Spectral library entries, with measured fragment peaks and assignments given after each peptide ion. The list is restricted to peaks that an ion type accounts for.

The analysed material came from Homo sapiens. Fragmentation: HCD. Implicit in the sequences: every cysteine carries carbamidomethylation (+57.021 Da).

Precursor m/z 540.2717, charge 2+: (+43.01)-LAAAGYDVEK
129.1023	85	a1
130.0863	9	y1-NH3
136.0758	16	imm. Y
143.0817	10	internal AA
147.1130	19	y1
157.0973	88	b1
228.1343	100	b2
258.1446	22	y2-H2O
276.1555	20	y2
279.0983	8	internal YD
299.1714	36	b3
336.1190	33	internal GYD
375.2237	29	y3
407.1563	32	internal AGYD
435.1870	9	internal GYDV
490.2506	23	y4
653.3154	15	y5
710.3359	68	y6
781.3737	53	y7
852.4100	38	y8
923.4478	31	y9
ID confidence: almost certain

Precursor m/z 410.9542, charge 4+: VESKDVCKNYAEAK
129.1024	100	y1-H2O
130.0865	17	y1-NH3
133.0431	12	imm. C(cam)
136.0757	16	imm. Y
147.1128	24	y1
198.1239	4	internal SK-H2O
200.1390	6	y2-H2O
201.0872	7	internal AE
201.1234	26	a2
216.1346	6	internal SK
218.1499	34	y2
229.1184	8	b2
278.1139	5	internal NY
289.1324	5	internal CK
329.1818	12	y3-H2O
347.1928	6	y3
364.1504	5	internal YAE
418.2299	13	y4
471.5667	4	y12(3+)
492.2348	4	y8(2+)
541.2647	6	b5-H2O
581.2927	14	y5
599.2813	8	y10(2+)
695.3367	14	y6
823.4368	4	y7
ID confidence: almost certain

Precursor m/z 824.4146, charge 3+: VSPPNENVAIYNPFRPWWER
120.0807	13	imm. F
136.0755	16	imm. Y
159.0912	4	imm. W
159.1120	4	a2
175.1185	13	y1
187.1070	5	b2
725.8524	4	y10(2+)
730.0280	11	y17(3+)
762.3787	100	y18(3+)
773.3635	3	y5
782.3939	3	y11(2+)
817.9141	16	y12(2+)
867.4453	5	y13(2+)
924.4677	7	y14(2+)
924.9699	10	y14(2+) 13C
988.9883	6	y15(2+)
1046.0123	8	y16(2+)
1094.5391	27	y17(2+)
1143.0670	7	y18(2+)
ID confidence: almost certain